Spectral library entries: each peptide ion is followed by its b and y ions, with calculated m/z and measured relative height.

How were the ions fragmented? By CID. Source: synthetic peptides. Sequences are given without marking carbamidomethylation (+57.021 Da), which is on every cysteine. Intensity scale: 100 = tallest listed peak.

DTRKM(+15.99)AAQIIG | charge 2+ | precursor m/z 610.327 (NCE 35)
<189.123, 2> y2
<373.183, 3> b3
<395.697, 4> b7 2+
<430.266, 2> y4
<459.727, 8> b8 2+
<501.303, 6> y5
<502.289, 23> y9 2+
<516.269, 54> b9 2+
<552.813, 52> y10 2+
<572.340, 21> y6
<572.811, 100> b10 2+
<648.313, 3> b5
<719.376, 4> y7
<790.388, 6> b7
<847.471, 1> y8
<918.446, 8> b8
<1031.530, 5> b9

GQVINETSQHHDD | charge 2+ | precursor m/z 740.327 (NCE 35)
<249.072, 2> y2
<285.156, 27> b3
<386.131, 15> y3
<398.240, 10> b4
<484.689, 2> y8 2+
<512.283, 3> b5
<523.190, 36> y4
<541.710, 10> y9 2+
<547.765, 4> b10 2+
<598.252, 78> y10 2+
<616.294, 34> b11 2+
<641.325, 19> b6
<647.787, 76> y11 2+
<651.248, 16> y5
<673.808, 76> b12 2+
<711.816, 9> y12 2+
<829.405, 15> b8
<839.328, 56> y7
<957.464, 7> b9
<968.370, 26> y8
<1082.413, 100> y9
<1094.522, 16> b10
<1195.497, 45> y10
<1231.581, 4> b11
<1294.566, 11> y11

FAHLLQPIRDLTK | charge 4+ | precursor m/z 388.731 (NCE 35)
<356.172, 39> b3
<361.245, 8> y3
<373.232, 3> y6 2+
<399.584, 3> y10 3+
<404.229, 2> b7 2+
<421.758, 77> y7 2+
<435.587, 2> b11 3+
<468.949, 3> y12 3+
<469.256, 100> b4
<485.788, 30> y8 2+
<542.330, 5> y9 2+
<582.340, 18> b5
<596.335, 2> b10 2+
<598.872, 6> y10 2+
<652.877, 3> b11 2+
<710.398, 5> b6

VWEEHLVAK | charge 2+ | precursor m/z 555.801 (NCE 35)
<218.150, 6> y2
<286.155, 27> b2
<317.218, 6> y3
<413.227, 2> y7 2+
<415.198, 5> b3
<430.302, 8> y4
<506.267, 49> y8 2+
<544.240, 5> b4
<567.361, 11> y5
<681.299, 5> b5
<696.404, 25> y6
<794.383, 8> b6
<825.446, 100> y7
<893.452, 14> b7
<964.489, 11> b8
<1011.526, 5> y8

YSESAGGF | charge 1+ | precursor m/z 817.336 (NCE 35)
<251.103, 10> b2
<280.129, 11> y3
<351.166, 30> y4
<380.145, 7> b3
<438.198, 59> y5
<467.177, 29> b4
<538.214, 92> b5
<567.241, 56> y6
<595.236, 64> b6
<652.257, 100> b7
<654.273, 21> y7

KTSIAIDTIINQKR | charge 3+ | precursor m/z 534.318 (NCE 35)
<175.119, 2> y1
<273.161, 1> y4 2+
<303.214, 1> y2
<329.703, 5> y5 2+
<386.245, 2> y6 2+
<415.735, 2> b8 2+
<431.272, 3> y3
<436.769, 11> y7 2+
<494.283, 4> y8 2+
<501.303, 2> b5
<528.819, 6> b10 2+
<545.315, 12> y4
<550.825, 3> y9 2+
<586.343, 8> y10 2+
<614.387, 2> b6
<642.885, 4> y11 2+
<658.399, 17> y5
<686.401, 25> y12 2+
<713.917, 2> b13 2+
<729.414, 8> b7
<736.925, 100> y13 2+
<771.484, 2> y6
<830.462, 4> b8
<872.531, 3> y7
<943.546, 3> b9
<987.558, 3> y8